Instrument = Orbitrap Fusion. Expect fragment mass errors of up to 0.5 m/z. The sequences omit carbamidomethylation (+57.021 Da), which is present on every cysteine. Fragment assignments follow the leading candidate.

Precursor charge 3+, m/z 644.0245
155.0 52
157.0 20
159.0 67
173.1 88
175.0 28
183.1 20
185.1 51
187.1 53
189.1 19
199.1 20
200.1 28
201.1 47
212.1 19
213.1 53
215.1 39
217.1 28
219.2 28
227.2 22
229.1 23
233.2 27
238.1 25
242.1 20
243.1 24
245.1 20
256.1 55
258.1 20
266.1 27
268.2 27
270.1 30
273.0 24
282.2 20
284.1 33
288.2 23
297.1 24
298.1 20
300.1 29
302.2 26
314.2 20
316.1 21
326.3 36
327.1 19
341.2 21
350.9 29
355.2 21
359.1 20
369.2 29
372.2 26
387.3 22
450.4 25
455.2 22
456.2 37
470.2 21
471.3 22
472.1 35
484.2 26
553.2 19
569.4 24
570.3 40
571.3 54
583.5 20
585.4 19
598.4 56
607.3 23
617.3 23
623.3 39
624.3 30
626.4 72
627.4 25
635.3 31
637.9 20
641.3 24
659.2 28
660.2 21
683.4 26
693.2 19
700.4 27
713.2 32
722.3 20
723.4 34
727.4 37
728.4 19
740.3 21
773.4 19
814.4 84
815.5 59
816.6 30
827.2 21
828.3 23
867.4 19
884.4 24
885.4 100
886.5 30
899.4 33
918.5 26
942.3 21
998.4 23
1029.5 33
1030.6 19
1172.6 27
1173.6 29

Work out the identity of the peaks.
ion	m/z
y_1	155.0
y_2	256.1
y_3	369.2
y_4	456.2
y_5	569.4
y_6	626.4
y_7	727.4
y_8	814.4
y_9	885.4
y_12	1172.6
b_2	173.1
b_7	659.2
y_2-H2O	238.1
y_9-H2O	867.4
b_6-H2O	570.3
b_9-NH3	828.3
a_4	359.1
y_6 isotope	627.4
y_7 isotope	728.4
y_9 isotope	886.5

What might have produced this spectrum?
ATTLSNAVSSLASTGLSLTK(+8) (high)

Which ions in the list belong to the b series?
b2 and b7.

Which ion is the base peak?
At m/z 885.4: y_9, corresponding to the last 9 residues (ASTGLSLTK), charge 1+.

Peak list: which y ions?
y1, y2, y3, y4, y5, y6, y7, y8, y9 and y12.

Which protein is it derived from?
Phosphatidylinositol-binding clathrin assembly protein (PICALM, Q13492), residues 299 to 318.